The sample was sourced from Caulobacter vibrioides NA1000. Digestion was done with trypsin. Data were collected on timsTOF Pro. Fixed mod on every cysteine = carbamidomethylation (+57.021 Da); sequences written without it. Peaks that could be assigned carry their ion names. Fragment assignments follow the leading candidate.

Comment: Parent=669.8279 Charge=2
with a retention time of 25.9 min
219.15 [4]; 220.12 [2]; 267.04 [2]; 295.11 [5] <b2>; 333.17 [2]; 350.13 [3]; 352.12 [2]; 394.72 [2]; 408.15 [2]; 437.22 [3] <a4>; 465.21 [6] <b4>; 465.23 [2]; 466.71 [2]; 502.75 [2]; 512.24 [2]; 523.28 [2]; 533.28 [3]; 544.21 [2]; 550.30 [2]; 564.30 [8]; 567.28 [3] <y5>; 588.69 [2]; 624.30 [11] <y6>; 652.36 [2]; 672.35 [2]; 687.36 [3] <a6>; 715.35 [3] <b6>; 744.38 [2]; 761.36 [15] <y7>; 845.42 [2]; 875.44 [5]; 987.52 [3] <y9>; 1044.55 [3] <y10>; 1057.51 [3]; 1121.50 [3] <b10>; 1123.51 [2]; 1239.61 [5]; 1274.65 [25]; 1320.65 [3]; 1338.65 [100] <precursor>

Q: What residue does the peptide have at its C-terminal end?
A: Lysine, symbol K.

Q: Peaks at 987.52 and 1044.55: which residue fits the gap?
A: A gap of 57.03 fits glycine (G), residue mass 57.02.

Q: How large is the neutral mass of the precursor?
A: Result 1337.641 Da; calc: (m/z − 1.00728) × 2.

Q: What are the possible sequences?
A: FM(+15.99)GLIHGAYDAK
Match confidence: 0.99